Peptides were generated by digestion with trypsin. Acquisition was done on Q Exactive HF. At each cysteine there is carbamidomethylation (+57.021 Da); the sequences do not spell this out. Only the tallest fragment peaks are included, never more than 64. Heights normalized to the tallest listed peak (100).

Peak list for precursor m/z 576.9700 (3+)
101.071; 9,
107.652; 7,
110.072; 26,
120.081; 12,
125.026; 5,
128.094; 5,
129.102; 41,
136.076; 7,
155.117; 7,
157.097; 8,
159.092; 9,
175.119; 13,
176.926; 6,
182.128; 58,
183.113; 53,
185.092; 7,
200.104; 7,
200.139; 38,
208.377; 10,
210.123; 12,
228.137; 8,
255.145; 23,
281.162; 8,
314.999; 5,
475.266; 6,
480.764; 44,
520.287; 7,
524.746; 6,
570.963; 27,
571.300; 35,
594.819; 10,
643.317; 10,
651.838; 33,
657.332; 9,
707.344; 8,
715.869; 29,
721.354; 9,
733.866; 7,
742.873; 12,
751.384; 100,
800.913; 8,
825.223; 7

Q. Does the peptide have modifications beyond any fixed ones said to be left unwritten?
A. No modification to report.

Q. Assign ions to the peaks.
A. {"y1": 175.12, "y3++": 210.12, "y4": 520.29, "y7++": 480.76, "y9++": 594.82, "y10++": 651.84, "y11++": 715.87, "y12++": 751.38, "y13++": 800.91, "b2": 228.14, "y2-NH3": 255.15, "y10-NH3++": 643.32, "y11-NH3++": 707.34, "y12-NH3++": 742.87, "b3-H2O": 281.16, "a1": 101.07, "a2": 200.14, "precursor-H2O+++": 570.96, "precursor-NH3+++": 571.30, "int AQ": 200.10, "immonium H": 110.07, "immonium F": 120.08}

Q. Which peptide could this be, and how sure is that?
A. QVAQNLDRFHTFPR
How sure: 99%